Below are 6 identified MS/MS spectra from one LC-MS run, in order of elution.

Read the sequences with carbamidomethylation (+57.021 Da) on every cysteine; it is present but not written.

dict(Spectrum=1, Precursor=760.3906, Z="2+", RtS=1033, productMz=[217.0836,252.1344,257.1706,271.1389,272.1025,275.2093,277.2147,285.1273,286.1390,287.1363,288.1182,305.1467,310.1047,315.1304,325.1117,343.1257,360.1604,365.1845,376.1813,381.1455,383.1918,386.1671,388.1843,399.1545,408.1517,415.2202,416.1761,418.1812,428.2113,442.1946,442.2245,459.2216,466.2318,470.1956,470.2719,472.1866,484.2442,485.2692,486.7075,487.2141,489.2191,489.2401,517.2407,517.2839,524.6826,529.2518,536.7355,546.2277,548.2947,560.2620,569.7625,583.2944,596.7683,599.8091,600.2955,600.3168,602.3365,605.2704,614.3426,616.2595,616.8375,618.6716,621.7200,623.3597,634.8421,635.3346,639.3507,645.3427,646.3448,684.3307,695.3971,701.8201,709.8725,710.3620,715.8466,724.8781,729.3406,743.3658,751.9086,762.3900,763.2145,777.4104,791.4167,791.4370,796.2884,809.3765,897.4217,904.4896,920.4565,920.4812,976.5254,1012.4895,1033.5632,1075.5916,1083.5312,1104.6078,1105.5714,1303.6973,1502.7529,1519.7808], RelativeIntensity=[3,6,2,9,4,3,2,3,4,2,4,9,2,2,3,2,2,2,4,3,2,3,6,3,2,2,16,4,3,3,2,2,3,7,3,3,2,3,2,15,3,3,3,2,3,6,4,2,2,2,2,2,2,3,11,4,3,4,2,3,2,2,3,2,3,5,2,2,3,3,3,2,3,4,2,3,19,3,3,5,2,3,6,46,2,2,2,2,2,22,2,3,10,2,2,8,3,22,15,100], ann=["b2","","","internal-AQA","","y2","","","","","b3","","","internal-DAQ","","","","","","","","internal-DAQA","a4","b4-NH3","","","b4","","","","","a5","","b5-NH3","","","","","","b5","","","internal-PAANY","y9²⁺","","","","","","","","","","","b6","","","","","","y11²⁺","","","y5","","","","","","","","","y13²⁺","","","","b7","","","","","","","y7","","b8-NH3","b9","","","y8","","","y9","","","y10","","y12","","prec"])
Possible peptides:
  TDAQALEPAANYKK [0.99]

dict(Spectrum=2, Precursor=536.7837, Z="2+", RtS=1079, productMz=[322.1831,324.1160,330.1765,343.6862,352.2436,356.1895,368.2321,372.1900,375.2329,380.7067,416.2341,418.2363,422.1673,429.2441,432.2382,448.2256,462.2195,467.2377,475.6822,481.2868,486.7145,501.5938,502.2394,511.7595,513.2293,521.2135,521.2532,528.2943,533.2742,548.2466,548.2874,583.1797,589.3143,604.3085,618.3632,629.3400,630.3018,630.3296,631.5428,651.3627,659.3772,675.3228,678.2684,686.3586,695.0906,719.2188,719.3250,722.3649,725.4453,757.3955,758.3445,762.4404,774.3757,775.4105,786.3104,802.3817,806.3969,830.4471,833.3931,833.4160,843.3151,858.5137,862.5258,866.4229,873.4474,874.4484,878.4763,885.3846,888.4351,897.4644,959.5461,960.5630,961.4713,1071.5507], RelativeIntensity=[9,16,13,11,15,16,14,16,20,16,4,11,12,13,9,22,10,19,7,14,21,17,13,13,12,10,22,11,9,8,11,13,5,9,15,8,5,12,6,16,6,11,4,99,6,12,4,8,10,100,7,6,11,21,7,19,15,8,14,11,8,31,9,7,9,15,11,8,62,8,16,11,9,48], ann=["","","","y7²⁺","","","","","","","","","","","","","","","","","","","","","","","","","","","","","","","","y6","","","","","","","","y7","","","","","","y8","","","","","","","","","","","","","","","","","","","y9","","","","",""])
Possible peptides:
  ALMAGPTNAAR [0.90]

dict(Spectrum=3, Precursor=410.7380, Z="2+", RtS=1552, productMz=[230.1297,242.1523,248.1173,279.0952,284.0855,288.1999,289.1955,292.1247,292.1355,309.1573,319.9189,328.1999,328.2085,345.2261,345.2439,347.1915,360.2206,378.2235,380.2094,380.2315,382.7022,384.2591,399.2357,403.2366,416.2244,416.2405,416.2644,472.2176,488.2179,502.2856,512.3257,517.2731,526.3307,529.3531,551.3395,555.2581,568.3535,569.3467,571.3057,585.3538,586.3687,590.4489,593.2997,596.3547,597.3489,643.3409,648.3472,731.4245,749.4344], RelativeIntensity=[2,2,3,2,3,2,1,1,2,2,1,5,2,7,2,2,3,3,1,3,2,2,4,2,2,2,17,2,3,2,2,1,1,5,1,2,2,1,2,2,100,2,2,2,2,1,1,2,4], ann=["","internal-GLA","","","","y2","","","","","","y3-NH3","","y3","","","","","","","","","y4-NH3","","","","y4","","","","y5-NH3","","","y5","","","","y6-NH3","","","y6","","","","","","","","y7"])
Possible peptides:
  AYGLAGIR [0.99]

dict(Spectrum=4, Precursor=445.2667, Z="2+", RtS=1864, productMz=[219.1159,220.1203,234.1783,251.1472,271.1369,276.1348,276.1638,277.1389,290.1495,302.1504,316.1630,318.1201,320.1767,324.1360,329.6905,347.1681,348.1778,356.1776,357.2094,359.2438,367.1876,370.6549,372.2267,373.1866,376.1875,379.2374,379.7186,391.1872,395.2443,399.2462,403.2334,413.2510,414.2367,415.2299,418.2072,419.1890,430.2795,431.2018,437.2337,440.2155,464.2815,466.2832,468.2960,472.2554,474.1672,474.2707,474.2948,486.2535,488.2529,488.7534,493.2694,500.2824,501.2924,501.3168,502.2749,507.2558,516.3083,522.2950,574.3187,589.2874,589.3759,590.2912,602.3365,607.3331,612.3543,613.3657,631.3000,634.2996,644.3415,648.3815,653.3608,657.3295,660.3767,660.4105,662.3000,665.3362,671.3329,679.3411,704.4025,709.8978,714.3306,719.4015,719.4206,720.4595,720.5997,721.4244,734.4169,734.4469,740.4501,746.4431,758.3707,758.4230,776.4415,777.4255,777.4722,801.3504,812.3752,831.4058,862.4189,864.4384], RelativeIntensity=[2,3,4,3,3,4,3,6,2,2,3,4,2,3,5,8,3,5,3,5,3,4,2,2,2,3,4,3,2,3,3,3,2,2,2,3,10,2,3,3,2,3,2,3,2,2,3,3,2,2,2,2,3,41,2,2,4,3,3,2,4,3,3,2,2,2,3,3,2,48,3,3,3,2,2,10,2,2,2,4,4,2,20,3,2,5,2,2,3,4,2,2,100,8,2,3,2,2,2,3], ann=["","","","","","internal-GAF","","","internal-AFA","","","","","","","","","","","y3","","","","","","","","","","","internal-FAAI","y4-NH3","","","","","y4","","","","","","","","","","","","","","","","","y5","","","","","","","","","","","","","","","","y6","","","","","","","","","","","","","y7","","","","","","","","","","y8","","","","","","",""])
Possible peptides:
  IGAFAAIAR [0.99]

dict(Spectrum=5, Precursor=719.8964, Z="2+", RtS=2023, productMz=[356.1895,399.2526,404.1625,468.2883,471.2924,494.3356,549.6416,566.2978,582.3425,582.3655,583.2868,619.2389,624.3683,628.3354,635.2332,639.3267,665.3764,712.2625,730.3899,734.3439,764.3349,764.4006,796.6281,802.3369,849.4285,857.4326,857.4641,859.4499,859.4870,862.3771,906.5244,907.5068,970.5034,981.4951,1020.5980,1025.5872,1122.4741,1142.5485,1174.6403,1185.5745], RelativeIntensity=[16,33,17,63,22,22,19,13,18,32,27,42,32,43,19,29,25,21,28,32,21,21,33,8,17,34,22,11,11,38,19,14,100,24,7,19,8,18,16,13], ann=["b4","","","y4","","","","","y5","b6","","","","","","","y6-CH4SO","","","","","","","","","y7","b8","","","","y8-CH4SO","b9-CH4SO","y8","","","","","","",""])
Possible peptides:
  ALGNLIQM[Oxidation]NPPVR [0.90]

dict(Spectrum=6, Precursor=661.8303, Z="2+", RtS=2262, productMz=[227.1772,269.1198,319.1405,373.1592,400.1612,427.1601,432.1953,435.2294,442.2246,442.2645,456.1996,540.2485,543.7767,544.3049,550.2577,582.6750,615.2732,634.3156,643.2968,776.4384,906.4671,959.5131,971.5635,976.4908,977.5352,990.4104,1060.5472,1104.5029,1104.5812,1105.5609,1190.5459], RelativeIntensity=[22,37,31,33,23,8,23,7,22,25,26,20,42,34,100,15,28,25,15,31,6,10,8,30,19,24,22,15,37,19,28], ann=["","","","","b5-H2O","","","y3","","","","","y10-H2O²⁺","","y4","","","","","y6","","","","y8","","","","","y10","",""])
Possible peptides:
  SMGAAELLDYPR [0.90]

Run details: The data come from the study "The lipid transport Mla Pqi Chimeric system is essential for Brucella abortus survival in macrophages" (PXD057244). Organism of origin: Brucella abortus. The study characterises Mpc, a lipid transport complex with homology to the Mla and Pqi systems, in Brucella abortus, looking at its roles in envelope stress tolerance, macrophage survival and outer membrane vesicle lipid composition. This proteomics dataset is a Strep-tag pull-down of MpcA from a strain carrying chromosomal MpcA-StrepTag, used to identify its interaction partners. Experimental condition: material: cell lysate; extract: Strep-tag affinity pull-down of MpcA (MagStrep XT beads). Proteolysis was carried out with trypsin. Spectra were acquired on timsTOF Pro.